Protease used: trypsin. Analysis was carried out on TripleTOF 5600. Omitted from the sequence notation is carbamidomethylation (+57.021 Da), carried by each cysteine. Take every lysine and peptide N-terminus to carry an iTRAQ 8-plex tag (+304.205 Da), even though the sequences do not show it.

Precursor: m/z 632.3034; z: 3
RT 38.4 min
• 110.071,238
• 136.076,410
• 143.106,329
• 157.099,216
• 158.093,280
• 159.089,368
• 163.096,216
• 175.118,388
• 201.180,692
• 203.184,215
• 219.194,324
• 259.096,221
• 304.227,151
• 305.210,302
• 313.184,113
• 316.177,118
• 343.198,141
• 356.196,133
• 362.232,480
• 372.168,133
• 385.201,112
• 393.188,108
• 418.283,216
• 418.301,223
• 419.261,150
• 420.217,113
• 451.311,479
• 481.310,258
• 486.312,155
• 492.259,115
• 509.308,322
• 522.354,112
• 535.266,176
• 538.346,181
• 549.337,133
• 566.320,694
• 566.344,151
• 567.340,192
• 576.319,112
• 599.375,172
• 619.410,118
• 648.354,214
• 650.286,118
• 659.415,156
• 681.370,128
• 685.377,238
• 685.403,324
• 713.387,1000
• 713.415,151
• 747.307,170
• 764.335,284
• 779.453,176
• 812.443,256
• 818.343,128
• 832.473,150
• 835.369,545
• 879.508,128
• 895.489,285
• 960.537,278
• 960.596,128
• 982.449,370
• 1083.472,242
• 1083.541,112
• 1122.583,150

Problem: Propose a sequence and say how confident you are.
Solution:
1. GFGFVTFANEQSMR	confident

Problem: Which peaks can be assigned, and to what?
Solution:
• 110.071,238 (none)
• 136.076,410 (none)
• 143.106,329 (none)
• 157.099,216 (none)
• 158.093,280 (y(1)-NH3)
• 159.089,368 (none)
• 163.096,216 (none)
• 175.118,388 (y(1))
• 201.180,692 (none)
• 203.184,215 (none)
• 219.194,324 (none)
• 259.096,221 (none)
• 304.227,151 (none)
• 305.210,302 (intact tag)
• 313.184,113 (none)
• 316.177,118 (none)
• 343.198,141 (none)
• 356.196,133 (none)
• 362.232,480 (b(1))
• 372.168,133 (none)
• 385.201,112 (none)
• 393.188,108 (y(3))
• 418.283,216 (none)
• 418.301,223 (none)
• 419.261,150 (none)
• 420.217,113 (none)
• 451.311,479 (none)
• 481.310,258 (a(2))
• 486.312,155 (none)
• 492.259,115 (none)
• 509.308,322 (b(2))
• 522.354,112 (none)
• 535.266,176 (none)
• 538.346,181 (none)
• 549.337,133 (none)
• 566.320,694 (b(3))
• 566.344,151 (none)
• 567.340,192 (none)
• 576.319,112 (none)
• 599.375,172 (none)
• 619.410,118 (none)
• 648.354,214 (none)
• 650.286,118 (y(5))
• 659.415,156 (none)
• 681.370,128 (none)
• 685.377,238 (none)
• 685.403,324 (none)
• 713.387,1000 (b(4))
• 713.415,151 (none)
• 747.307,170 (y(6)-NH3)
• 764.335,284 (y(6))
• 779.453,176 (none)
• 812.443,256 (b(5))
• 818.343,128 (y(7)-NH3)
• 832.473,150 (none)
• 835.369,545 (y(7))
• 879.508,128 (none)
• 895.489,285 (b(6)-H2O)
• 960.537,278 (none)
• 960.596,128 (none)
• 982.449,370 (y(8))
• 1083.472,242 (y(9))
• 1083.541,112 (none)
• 1122.583,150 (none)

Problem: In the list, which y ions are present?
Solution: y1, y3, y5, y6, y7, y8 and y9.

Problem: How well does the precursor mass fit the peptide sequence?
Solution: The calculated m/z comes out at 632.3190, for an error of -24.6 ppm.

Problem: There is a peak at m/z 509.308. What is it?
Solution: m/z 509.308 is assigned as b(2), that is, the first 2 residues (GF), charge 1+.